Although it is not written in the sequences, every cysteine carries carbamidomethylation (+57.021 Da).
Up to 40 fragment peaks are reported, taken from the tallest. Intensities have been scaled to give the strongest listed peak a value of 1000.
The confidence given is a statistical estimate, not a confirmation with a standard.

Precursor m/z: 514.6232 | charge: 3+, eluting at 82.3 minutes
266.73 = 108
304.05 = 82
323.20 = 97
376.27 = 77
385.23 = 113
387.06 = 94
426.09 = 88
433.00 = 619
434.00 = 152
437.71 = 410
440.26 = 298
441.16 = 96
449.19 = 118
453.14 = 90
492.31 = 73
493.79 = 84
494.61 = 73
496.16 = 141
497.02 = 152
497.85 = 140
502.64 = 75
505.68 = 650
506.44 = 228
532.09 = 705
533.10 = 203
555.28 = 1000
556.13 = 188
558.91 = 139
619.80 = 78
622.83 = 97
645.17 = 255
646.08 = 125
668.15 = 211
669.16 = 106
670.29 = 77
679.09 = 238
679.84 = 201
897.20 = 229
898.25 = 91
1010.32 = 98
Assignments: 304.05 -> y2 | 433.00 -> y3 | 532.09 -> y4 | 266.73 -> y4++ | 645.17 -> y5 | 323.20 -> y5++ | 387.06 -> y6++ | 437.71 -> y7++ | 558.91 -> y9++ | 622.83 -> y10++ | 679.09 -> y11++ | 426.09 -> b4 | 668.15 -> b6 | 385.23 -> b7++ | 897.20 -> b8 | 449.19 -> b8++ | 1010.32 -> b9 | 505.68 -> b9++ | 619.80 -> b11++ | 376.27 -> b7-H2O++ | 440.26 -> b8-H2O++ | 555.28 -> b10++ or b5 | 434.00 -> y3 M+1 | 533.10 -> y4 M+1 | 646.08 -> y5 M+1 | 669.16 -> b6 M+1 | 898.25 -> b8 M+1
Possible sequences:
#1 AILQEITQLVEER, probability 0.99
Mass error: +1.1 ppm
Explained intensity: 80%
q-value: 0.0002
Neutral mass: 1540.848 Da

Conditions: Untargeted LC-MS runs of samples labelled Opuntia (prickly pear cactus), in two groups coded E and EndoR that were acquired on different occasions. Digested with trypsin. Fragmentation technique: CID. Expect fragment mass errors of up to 0.5 m/z.